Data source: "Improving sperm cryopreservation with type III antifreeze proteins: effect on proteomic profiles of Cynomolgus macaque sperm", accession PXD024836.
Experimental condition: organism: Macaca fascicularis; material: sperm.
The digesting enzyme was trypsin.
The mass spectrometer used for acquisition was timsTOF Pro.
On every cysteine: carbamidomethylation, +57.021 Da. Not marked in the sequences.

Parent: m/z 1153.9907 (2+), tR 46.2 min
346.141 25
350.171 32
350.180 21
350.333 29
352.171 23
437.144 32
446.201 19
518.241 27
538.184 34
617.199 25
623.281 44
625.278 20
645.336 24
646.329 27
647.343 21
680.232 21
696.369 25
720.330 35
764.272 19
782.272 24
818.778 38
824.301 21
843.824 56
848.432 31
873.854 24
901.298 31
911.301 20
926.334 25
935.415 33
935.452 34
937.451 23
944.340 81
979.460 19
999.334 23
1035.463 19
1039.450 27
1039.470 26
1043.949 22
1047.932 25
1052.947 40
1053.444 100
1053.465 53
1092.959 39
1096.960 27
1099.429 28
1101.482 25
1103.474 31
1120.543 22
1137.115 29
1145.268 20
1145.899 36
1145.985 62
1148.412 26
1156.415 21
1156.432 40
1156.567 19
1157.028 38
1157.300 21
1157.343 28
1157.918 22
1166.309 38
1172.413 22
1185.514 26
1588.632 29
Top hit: FCETNEYGGNSLSKPCIFPS
Assignment confidence: almost certain, 99%
Molecular formula: C100H147N25O34S2
Intensity explained: 27%
Cleavages seen: 11 of 19
Neutral mass: 2305.967 Da
Cleavage: one end was not made by the enzyme
Residues whose order the peaks leave open: F1-E3, N5-Y7, G8-N10, S11-L12, C16-I17
Labelled peaks:
346.141 25 ?
350.171 32 y3
350.180 21 ?
350.333 29 ?
352.171 23 ?
437.144 32 b3
446.201 19 ?
518.241 27 internal PCIF
538.184 34 b4
617.199 25 ?
623.281 44 y5
625.278 20 ?
645.336 24 ?
646.329 27 ?
647.343 21 ?
680.232 21 ?
696.369 25 ?
720.330 35 y6
764.272 19 ?
782.272 24 ?
818.778 38 ?
824.301 21 ?
843.824 56 ?
848.432 31 y7
873.854 24 ?
901.298 31 ?
911.301 20 ?
926.334 25 b7-H2O
935.415 33 ?
935.452 34 y8
937.451 23 ?
944.340 81 b7
979.460 19 ?
999.334 23 ?
1035.463 19 ?
1039.450 27 ?
1039.470 26 ?
1043.949 22 b18-H2O++
1047.932 25 ?
1052.947 40 b18++
1053.444 100 ?
1053.465 53 ?
1092.959 39 b19-NH3++
1096.960 27 ?
1099.429 28 ?
1101.482 25 b19++
1103.474 31 ?
1120.543 22 ?
1137.115 29 ?
1145.268 20 ?
1145.899 36 ?
1145.985 62 ?
1148.412 26 ?
1156.415 21 ?
1156.432 40 ?
1156.567 19 ?
1157.028 38 ?
1157.300 21 ?
1157.343 28 ?
1157.918 22 ?
1166.309 38 ?
1172.413 22 b10
1185.514 26 ?
1588.632 29 ?